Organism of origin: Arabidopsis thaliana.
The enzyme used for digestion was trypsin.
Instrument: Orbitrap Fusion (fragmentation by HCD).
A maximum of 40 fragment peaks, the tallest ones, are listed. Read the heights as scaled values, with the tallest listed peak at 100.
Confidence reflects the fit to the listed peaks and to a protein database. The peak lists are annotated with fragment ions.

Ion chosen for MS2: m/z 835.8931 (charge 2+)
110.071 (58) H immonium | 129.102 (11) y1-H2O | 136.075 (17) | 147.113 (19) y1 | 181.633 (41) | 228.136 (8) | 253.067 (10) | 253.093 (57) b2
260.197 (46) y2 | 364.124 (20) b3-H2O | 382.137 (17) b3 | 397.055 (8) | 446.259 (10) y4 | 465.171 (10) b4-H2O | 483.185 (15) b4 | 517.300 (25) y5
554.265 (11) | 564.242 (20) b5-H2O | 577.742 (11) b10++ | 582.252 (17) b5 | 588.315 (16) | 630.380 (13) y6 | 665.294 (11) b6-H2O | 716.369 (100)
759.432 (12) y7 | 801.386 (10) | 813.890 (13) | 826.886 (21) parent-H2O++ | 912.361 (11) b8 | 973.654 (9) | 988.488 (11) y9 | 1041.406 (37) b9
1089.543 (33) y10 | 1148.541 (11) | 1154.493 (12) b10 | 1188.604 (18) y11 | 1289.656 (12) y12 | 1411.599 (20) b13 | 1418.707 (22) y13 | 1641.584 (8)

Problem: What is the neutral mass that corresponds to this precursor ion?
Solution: 1669.772 Da, which is the difference m/z − 1.00728 multiplied by 2.

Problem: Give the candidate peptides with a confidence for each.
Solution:
1. HDETVTNDEIAADLK | 0.99

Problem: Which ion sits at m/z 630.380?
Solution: Peak at m/z 630.380, assigned y6: the last 6 residues (IAADLK), charge 1+.

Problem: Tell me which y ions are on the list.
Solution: y1, y2, y4, y5, y6, y7, y9, y10, y11, y12 and y13.

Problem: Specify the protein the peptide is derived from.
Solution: S-adenosylmethionine synthase 3 (METK3, Q9SJL8), residues 197 to 211 (not unique: other genes encoding it, 1).

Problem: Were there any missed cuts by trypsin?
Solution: None present.